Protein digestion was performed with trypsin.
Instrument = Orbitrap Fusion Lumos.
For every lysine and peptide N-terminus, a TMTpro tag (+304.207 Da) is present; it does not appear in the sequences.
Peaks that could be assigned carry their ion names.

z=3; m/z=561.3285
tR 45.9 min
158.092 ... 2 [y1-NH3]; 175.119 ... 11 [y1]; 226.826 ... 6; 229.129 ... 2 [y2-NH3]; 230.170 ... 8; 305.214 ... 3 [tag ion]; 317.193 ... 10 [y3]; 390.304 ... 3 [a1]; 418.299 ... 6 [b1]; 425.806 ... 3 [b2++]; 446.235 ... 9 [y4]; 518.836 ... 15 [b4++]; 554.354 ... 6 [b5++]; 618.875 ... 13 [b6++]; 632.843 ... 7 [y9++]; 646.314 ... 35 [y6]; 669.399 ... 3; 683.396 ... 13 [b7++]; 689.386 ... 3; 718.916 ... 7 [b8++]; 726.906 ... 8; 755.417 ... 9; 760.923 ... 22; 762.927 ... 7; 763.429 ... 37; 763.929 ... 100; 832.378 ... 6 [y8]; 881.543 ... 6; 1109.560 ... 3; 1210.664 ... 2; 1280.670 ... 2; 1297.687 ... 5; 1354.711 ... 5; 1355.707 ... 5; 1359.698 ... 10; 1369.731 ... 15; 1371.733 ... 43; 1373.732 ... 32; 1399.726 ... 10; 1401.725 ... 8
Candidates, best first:
  IKADAEEAAR | 99%
PTMs: only the fixed ones; Monoisotopic mass: 1680.9656 Da; Error: -1.1 ppm; Intensity explained: 31%; Cleavages seen: 8 of 9; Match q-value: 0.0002; Observed mass: 1680.964 Da; Order not shown by the fragments: A3-D4